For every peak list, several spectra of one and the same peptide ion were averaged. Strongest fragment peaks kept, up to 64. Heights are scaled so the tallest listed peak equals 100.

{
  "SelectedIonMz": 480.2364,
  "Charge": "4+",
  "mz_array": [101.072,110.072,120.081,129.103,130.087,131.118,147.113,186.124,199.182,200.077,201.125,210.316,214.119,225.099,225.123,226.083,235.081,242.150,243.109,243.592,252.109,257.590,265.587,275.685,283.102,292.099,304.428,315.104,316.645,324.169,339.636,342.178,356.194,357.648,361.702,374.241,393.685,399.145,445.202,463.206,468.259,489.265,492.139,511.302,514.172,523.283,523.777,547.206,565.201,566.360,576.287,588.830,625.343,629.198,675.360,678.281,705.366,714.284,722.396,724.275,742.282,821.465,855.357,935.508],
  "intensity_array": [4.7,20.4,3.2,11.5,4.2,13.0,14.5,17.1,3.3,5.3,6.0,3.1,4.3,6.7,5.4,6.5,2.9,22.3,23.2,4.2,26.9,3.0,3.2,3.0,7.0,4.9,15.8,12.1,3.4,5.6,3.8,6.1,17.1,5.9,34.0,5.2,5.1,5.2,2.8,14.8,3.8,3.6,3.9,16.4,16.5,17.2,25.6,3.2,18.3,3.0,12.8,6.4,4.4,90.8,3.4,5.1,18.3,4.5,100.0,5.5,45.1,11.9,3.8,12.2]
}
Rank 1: HNM[+15.9949]DDILQNVPNHNIK [0.99]
Matched intensity: 82% | Backbone bonds with an ion: 12 of 15 | From protein: NAD-dependent malic enzyme (maeA, P26616) | Location: 133-148 | Organism: Escherichia coli | Order not shown by the fragments: H1-N2, L7-Q8, N14-I15
Fragment annotation: 722.396: y(6); 629.198: b(5); 742.282: b(6); 361.702: y(6)²⁺; 252.109: b(2); 523.777: y(9)-NH3²⁺; 243.109: internal QN; 242.150: internal LQ; 110.072: imm(H); 565.201: b(5)-CH4SO; 705.366: y(6)-NH3; 186.124: internal NV-CO; 356.194: internal LQN; 514.172: b(4); 511.302: y(4); 463.206: internal PNHN; 147.113: y(1); 576.287: internal PNHNI; 935.508: y(8); 315.104: b(5)²⁺; 821.465: y(7); 129.103: y(1)-H2O; 588.830: y(10)²⁺; 342.178: internal QNV; 724.275: b(6)-H2O; 200.077: b(3)²⁺; 374.241: y(3); 399.145: b(3); 678.281: b(6)-CH4SO; 101.072: imm(Q); 714.284: a(6); 625.343: y(5); 214.119: internal NV; 130.087: y(1)-NH3; 492.139: internal NM[+15.9949]DD; 468.259: y(8)²⁺; 257.590: b(4)²⁺; 235.081: b(2)-NH3

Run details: Species of origin: Escherichia coli. The data were collected using HCD fragmentation.